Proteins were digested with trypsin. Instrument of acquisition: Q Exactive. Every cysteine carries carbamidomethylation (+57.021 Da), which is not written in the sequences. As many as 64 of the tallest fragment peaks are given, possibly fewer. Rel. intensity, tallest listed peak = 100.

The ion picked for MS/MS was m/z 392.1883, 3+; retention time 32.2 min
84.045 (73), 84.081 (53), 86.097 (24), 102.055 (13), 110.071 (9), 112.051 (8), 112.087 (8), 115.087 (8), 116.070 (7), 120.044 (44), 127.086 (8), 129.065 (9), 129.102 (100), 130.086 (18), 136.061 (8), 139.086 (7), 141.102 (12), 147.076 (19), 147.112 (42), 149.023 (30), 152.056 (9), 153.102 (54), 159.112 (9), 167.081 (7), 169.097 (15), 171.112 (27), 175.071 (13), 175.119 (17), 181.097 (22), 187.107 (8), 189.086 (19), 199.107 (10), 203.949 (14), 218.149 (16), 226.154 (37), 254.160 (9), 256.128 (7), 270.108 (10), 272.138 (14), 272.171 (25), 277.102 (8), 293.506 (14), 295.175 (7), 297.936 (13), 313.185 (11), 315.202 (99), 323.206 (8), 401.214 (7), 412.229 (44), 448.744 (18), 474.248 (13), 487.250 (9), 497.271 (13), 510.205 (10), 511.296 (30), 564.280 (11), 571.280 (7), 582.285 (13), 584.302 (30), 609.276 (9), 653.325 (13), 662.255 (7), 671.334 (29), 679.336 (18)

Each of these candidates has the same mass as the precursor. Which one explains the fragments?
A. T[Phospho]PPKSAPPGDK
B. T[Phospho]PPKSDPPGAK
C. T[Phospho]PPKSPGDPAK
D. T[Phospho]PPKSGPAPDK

Candidate C: T[Phospho]PPKSPGDPAK.

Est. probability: 99%
Fragment assignments: 147.112 -> y1 | 218.149 -> y2 | 315.202 -> y3 | 487.250 -> y5 | 584.302 -> y6 | 671.334 -> y7 | 448.744 -> y9^2 | 497.271 -> y10^2 | 129.102 -> y1-18 | 130.086 -> y1-17 | 653.325 -> y7-18 | 181.097 -> b2-98 | 270.108 -> internal-PGD | 295.175 -> internal-PKS-18 | 313.185 -> internal-PKS | 323.206 -> internal-PPK | 582.285 -> internal-PKSPGD | 84.081 -> immonium K-17